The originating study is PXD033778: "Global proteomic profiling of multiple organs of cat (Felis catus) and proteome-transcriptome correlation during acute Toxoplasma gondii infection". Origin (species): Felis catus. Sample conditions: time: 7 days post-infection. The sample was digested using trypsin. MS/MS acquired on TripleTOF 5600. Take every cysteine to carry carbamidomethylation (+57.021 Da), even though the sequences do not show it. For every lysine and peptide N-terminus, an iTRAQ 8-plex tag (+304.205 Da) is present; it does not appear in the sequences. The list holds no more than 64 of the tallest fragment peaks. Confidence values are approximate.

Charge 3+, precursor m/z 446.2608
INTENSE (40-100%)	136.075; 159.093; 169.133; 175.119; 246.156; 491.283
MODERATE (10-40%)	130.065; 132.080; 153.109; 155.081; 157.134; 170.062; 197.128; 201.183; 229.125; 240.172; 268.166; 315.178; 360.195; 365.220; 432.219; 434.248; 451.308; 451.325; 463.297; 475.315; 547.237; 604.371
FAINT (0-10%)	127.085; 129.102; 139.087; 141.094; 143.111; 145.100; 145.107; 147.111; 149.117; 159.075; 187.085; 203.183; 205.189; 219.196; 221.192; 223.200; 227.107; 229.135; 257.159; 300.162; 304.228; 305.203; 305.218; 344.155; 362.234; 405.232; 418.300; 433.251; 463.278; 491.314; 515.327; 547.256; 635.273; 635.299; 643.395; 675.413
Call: ELFGAGVLAR (confidence 0.95)
Modified residues: only the fixed ones; Molecular formula: C54[13C]7H101N16[15N]O16; Calculated monoisotopic mass: 1335.7817 Da; Precursor error: -15.8 ppm; Bond coverage: 5 of 9; Precursor neutral mass: 1335.761 Da
Ion assignments: 246.16: y2; 175.12: y1; 229.13: y2-NH3; 434.25: b1; 643.40: y7; 515.33: y5